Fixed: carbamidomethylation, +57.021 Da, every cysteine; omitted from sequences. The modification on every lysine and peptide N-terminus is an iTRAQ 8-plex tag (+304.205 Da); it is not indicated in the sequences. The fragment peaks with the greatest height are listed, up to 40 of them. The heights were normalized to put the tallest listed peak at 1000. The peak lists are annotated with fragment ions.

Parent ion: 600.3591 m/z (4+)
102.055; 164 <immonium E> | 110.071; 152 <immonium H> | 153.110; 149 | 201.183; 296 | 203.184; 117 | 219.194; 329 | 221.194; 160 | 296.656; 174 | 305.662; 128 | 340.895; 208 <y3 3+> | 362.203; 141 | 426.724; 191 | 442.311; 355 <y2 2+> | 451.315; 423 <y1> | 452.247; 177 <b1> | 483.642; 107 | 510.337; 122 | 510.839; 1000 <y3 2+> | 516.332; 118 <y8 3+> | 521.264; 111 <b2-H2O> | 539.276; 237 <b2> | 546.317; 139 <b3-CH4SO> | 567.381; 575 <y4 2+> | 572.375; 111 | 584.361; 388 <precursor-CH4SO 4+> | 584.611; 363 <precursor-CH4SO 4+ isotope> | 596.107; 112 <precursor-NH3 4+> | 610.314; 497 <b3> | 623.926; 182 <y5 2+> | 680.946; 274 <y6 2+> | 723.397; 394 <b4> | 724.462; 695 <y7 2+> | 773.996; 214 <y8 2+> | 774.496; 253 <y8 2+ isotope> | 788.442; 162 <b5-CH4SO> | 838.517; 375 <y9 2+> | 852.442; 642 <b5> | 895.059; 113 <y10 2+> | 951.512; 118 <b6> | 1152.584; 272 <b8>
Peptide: M(+15.99)SAIEVSNLIHKK
Match confidence: 99%
Alternative assignments: none
Formula: C85[13C]21H184N27[15N]3O29S
Mass error: -4.5 ppm
Matched intensity: 81%
Bonds covered: 12 of 12
Measured neutral mass: 2397.407 Da
Order not fixed by the main ion series: none

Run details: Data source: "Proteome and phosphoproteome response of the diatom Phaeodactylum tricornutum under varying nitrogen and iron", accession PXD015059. The material is from Phaeodactylum tricornutum. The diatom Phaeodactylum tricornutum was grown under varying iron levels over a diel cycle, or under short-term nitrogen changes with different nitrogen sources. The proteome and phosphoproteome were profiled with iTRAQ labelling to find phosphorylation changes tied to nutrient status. The sample: material: cells; fraction: fraction 3. MS/MS acquired on LTQ Orbitrap Velos.